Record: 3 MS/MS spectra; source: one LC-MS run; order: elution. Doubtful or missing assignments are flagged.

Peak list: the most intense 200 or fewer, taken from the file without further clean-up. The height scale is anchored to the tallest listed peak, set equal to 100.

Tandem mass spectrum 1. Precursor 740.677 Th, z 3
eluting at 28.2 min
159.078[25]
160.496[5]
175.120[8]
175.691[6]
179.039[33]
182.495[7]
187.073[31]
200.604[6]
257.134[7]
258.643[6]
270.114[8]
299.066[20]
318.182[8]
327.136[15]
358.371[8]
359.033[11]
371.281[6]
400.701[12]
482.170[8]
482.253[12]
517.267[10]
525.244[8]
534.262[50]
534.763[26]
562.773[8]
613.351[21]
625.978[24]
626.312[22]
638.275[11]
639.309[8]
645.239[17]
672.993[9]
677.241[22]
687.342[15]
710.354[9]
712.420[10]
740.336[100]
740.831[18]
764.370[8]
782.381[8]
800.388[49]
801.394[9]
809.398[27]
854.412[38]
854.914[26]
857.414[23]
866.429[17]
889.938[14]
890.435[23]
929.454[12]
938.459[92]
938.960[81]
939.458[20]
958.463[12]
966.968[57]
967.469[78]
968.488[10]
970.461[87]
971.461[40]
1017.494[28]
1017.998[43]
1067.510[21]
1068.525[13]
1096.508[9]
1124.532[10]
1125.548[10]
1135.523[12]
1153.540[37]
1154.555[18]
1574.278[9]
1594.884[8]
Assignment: GETGPAGRP(+15.99)GEAGPP(+15.99)GP(+15.99)P(+15.99)GP(+15.99)AGEK
ID confidence: 35%
Ions assigned: 159.078 -> a2, 187.073 -> b2, 270.114 -> b3-H2O, 327.136 -> b4-H2O, 400.701 -> y8²⁺, 517.267 -> y5, 534.262 -> y11²⁺, 534.763 -> y11²⁺ M+1, 562.773 -> y12²⁺, 687.342 -> y7, 782.381 -> y8-H2O, 800.388 -> y8, 801.394 -> y8 M+1, 854.412 -> y18²⁺, 854.914 -> y18²⁺ M+1, 857.414 -> y9, 889.938 -> y19²⁺, 890.435 -> y19²⁺ M+1, 929.454 -> y20-H2O²⁺, 938.459 -> y20²⁺, 938.960 -> y20²⁺ M+1, 939.458 -> y20²⁺ M+2, 958.463 -> y21-NH3²⁺, 966.968 -> y21²⁺, 967.469 -> y21²⁺ M+1, 970.461 -> y10, 971.461 -> y10 M+1, 1017.494 -> y22²⁺, 1017.998 -> y22²⁺ M+1, 1067.510 -> y11, 1068.525 -> a12, 1096.508 -> b12, 1124.532 -> y12, 1125.548 -> a13, 1135.523 -> b13-H2O, 1153.540 -> b13

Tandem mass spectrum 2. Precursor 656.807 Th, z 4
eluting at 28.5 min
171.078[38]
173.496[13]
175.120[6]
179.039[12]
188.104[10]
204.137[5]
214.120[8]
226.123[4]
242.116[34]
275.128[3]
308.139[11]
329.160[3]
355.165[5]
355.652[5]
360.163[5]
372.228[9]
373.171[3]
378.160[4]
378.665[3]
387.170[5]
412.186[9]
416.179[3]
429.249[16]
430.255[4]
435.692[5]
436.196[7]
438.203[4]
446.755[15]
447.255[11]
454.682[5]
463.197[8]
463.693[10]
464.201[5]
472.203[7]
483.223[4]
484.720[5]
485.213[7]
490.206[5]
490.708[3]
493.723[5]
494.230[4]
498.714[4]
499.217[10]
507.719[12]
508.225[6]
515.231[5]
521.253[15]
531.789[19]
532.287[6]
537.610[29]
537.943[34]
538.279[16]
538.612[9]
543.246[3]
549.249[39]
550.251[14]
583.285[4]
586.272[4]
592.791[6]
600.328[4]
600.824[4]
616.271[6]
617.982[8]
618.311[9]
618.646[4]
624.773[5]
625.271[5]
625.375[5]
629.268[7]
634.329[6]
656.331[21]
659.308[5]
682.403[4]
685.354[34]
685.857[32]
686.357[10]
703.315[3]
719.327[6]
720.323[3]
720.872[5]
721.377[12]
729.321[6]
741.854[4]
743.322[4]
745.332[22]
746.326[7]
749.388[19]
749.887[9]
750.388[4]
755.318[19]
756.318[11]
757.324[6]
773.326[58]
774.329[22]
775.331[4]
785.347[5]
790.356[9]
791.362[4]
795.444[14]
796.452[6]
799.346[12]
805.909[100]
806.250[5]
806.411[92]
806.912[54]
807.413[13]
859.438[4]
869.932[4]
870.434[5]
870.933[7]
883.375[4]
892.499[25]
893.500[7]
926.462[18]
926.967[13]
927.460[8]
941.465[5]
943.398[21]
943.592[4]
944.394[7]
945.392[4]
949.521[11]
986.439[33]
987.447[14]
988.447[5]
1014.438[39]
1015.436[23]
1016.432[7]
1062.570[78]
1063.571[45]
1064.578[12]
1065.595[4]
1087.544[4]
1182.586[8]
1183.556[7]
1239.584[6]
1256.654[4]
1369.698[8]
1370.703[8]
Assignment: GDRGENGSP(+15.99)GAP(+15.99)GAP(+15.99)GHP(+15.99)GPP(+15.99)GPVGPAGK
ID confidence: 70%
Ions assigned: 171.078 -> int(P(+15.99)G), 204.137 -> y2, 226.123 -> int(GPA), 242.116 -> int(P(+15.99)GA), 308.139 -> int(P(+15.99)GH), 329.160 -> b3, 355.165 -> int(P(+15.99)GAP(+15.99)), 372.228 -> y4, 378.160 -> b8-H2O²⁺, 378.665 -> b8-H2O²⁺ M+1, 387.170 -> b8²⁺, 412.186 -> int(P(+15.99)GAP(+15.99)G), 429.249 -> y5, 430.255 -> y5 M+1, 438.203 -> int(P(+15.99)GPP(+15.99)G), 446.755 -> y10²⁺, 447.255 -> y10²⁺ M+1, 463.197 -> b10-H2O²⁺, 463.693 -> b10-NH3²⁺, 472.203 -> b10²⁺, 483.223 -> int(P(+15.99)GAP(+15.99)GA), 498.714 -> b11-H2O²⁺, 507.719 -> b11²⁺, 508.225 -> b11²⁺ M+1, 515.231 -> b5, 531.789 -> y12²⁺, 532.287 -> y12²⁺ M+1, 537.610 -> y18³⁺, 537.943 -> y18³⁺ M+1, 538.279 -> y18³⁺ M+2, 538.612 -> y18³⁺ M+3, 549.249 -> int(P(+15.99)GAP(+15.99)GH), 550.251 -> int(P(+15.99)GAP(+15.99)GH) M+1, 617.982 -> y21³⁺, 618.311 -> y21³⁺ M+1, 618.646 -> y21³⁺ M+2, 625.375 -> y7, 629.268 -> b6, 682.403 -> y8, 685.354 -> y15²⁺, 685.857 -> y15²⁺ M+1, 686.357 -> y15²⁺ M+2, 720.872 -> y16²⁺, 745.332 -> a8, 749.388 -> y17²⁺, 749.887 -> y17²⁺ M+1, 750.388 -> y17²⁺ M+2, 755.318 -> b8-H2O, 756.318 -> b8-H2O M+1, 757.324 -> b8-H2O M+2, 773.326 -> b8, 774.329 -> b8 M+1, 775.331 -> b8 M+2, 795.444 -> y9, 796.452 -> y9 M+1, 805.909 -> y18²⁺, 806.411 -> y18²⁺ M+1, 806.912 -> y18²⁺ M+2, 807.413 -> y18²⁺ M+3, 869.932 -> y20²⁺, 870.434 -> y20²⁺ M+1, 870.933 -> y20²⁺ M+2, 892.499 -> y10, 893.500 -> y10 M+1, 926.462 -> y21²⁺, 926.967 -> y21²⁺ M+1, 943.398 -> b10, 944.394 -> b10 M+1, 945.392 -> b10 M+2, 949.521 -> y11, 986.439 -> a11, 987.447 -> a11 M+1, 988.447 -> a11 M+2, 1014.438 -> b11, 1015.436 -> b11 M+1, 1016.432 -> b11 M+2, 1062.570 -> y12, 1063.571 -> y12 M+1, 1064.578 -> y12 M+2, 1239.584 -> b28²⁺, 1256.654 -> y14, 1369.698 -> y15, 1370.703 -> y15 M+1

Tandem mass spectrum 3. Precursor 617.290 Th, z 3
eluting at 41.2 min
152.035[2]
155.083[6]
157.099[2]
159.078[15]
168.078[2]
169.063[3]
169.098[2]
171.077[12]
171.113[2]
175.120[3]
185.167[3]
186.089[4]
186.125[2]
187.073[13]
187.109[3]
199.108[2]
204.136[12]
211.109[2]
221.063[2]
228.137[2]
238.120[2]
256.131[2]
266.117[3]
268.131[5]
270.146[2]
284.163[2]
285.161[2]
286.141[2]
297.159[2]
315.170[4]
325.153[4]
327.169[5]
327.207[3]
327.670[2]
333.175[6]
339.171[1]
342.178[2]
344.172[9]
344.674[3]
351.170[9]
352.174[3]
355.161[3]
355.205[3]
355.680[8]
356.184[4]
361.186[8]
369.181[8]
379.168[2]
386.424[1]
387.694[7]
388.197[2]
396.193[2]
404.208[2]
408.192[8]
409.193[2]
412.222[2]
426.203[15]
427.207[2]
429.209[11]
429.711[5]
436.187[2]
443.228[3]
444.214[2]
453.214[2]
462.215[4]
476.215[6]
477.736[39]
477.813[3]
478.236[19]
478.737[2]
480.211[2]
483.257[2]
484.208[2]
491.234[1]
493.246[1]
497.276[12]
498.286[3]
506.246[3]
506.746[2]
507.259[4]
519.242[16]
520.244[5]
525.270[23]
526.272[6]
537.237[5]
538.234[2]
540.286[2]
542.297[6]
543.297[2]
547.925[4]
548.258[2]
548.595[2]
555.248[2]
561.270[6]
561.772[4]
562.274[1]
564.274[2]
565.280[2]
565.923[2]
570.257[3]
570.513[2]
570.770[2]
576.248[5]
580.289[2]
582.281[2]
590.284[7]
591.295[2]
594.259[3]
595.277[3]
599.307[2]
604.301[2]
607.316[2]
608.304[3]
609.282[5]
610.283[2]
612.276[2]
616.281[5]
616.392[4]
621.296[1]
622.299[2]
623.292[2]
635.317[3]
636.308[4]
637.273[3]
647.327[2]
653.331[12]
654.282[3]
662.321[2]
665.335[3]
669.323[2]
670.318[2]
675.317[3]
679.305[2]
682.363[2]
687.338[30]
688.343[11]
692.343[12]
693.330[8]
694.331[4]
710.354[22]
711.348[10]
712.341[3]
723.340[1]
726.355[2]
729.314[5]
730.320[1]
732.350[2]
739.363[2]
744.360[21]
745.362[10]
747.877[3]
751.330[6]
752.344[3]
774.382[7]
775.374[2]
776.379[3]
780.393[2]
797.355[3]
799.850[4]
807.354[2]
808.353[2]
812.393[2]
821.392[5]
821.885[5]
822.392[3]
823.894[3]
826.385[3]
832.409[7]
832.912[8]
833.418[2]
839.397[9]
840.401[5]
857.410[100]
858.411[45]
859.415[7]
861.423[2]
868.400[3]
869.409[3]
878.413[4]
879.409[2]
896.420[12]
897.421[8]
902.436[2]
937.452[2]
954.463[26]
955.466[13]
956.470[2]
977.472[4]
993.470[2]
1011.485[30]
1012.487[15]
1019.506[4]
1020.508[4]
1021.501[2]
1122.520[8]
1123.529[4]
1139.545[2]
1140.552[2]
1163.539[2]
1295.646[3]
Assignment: GEP(+15.99)GPTGVQGPP(+15.99)GPAGEEGK
ID confidence: 60%
Other candidates: GEPGP(+15.99)TGVQGPP(+15.99)GPAGEEGK [10%]
Same sequence; the site is what is uncertain.
Ions assigned (first sequence): 155.083 -> int(GP), 157.099 -> int(GV), 159.078 -> a2, 169.063 -> b2-H2O, 169.098 -> int(PA), 171.077 -> int(P(+15.99)G), 171.113 -> int(PT-CO), 186.089 -> int(QG), 186.125 -> y2-H2O, 187.073 -> b2, 187.109 -> y2-NH3, 199.108 -> int(PT), 204.136 -> y2, 211.109 -> int(PP(+15.99)), 228.137 -> int(VQ), 238.120 -> int(GPT-H2O), 256.131 -> int(GPT), 268.131 -> int(P(+15.99)GP), 285.161 -> int(GVQ), 315.170 -> y3-H2O, 325.153 -> int(GPP(+15.99)G), 339.171 -> int(P(+15.99)GPA), 342.178 -> int(GVQG), 344.172 -> y7²⁺, 344.674 -> y7²⁺ M+1, 369.181 -> int(P(+15.99)GPT), 396.193 -> int(QGPP(+15.99)), 426.203 -> int(P(+15.99)GPTG), 427.207 -> int(P(+15.99)GPTG) M+1, 429.209 -> y9²⁺, 429.711 -> y9²⁺ M+1, 436.187 -> b5-H2O, 444.214 -> y4-H2O, 477.736 -> y10²⁺, 478.236 -> y10²⁺ M+1, 478.737 -> y10²⁺ M+2, 484.208 -> int(PAGEE), 493.246 -> int(PP(+15.99)GPAG), 506.246 -> y11²⁺, 506.746 -> y11²⁺ M+1, 519.242 -> y5, 520.244 -> y5 M+1, 525.270 -> int(P(+15.99)GPTGV), 526.272 -> int(P(+15.99)GPTGV) M+1, 537.237 -> b6-H2O, 540.286 -> int(PTGVQG), 555.248 -> b6, 561.270 -> y12-H2O²⁺, 561.772 -> y12-H2O²⁺ M+1, 562.274 -> y12-H2O²⁺ M+2, 590.284 -> y6, 594.259 -> b7-H2O, 669.323 -> y7-H2O, 670.318 -> y7-NH3, 687.338 -> y7, 688.343 -> y7 M+1, 693.330 -> b8-H2O, 694.331 -> b8-H2O M+1, 726.355 -> y8-H2O, 744.360 -> y8, 745.362 -> y8 M+1, 821.392 -> b9-H2O, 822.392 -> b9-H2O M+1, 823.894 -> y18-NH3²⁺, 832.409 -> y18²⁺, 832.912 -> y18²⁺ M+1, 833.418 -> y18²⁺ M+2, 839.397 -> b9, 840.401 -> b9 M+1, 857.410 -> y9, 858.411 -> y9 M+1, 859.415 -> y9 M+2, 878.413 -> b10-H2O, 879.409 -> b10-H2O M+1, 896.420 -> b10, 897.421 -> b10 M+1, 954.463 -> y10, 955.466 -> y10 M+1, 956.470 -> y10 M+2, 993.470 -> b11, 1011.485 -> y11, 1012.487 -> y11 M+1, 1122.520 -> y12-NH3, 1123.529 -> y12-NH3 M+1, 1139.545 -> y12, 1140.552 -> y12 M+1, 1163.539 -> b13, 1295.646 -> y14

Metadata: Species of origin: Sus scrofa. Conditions of this sample: material: small intestinal submucosa; treatment: decellularized (commercial). Digestion enzyme: trypsin. The mass spectrometer was Orbitrap Fusion.